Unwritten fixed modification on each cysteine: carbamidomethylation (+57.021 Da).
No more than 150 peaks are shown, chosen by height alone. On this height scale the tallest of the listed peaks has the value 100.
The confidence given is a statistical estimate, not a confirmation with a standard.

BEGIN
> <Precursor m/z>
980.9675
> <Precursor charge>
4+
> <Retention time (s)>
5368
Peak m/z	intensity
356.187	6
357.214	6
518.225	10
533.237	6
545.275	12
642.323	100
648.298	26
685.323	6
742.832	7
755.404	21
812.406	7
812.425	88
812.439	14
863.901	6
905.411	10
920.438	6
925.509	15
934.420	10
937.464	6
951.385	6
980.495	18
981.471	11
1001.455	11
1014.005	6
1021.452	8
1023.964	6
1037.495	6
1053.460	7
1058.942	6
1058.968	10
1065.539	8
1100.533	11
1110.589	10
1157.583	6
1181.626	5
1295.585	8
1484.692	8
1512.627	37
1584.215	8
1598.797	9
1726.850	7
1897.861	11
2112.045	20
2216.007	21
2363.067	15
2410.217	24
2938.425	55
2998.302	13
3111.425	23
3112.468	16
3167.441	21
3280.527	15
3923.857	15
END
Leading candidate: KIDENGYMTIEGCPISSYGVFQYSAGQLGLPGDPTR, fairly confident, 90%
PTMs: only the fixed ones
Theoretical neutral mass: 3919.8397 Da
Precursor error: +0.3 ppm
Matched intensity: 36%
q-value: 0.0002
Ion assignments: y6 = 642.323, y7 = 755.404, y8 = 812.425, y9 = 925.509, y11 = 1110.589, y12 = 1181.626, y21^2 = 1100.533, y23 = 2410.217, b3 = 357.214, b9-NH3^2 = 518.225, b18-NH3^2 = 1021.452

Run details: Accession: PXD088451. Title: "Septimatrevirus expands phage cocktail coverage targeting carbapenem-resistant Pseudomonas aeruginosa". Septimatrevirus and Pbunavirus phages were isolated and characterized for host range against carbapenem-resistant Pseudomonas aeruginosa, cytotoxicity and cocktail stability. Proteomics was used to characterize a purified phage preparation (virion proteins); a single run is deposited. Proteins were digested with trypsin. Which instrument? timsTOF HT.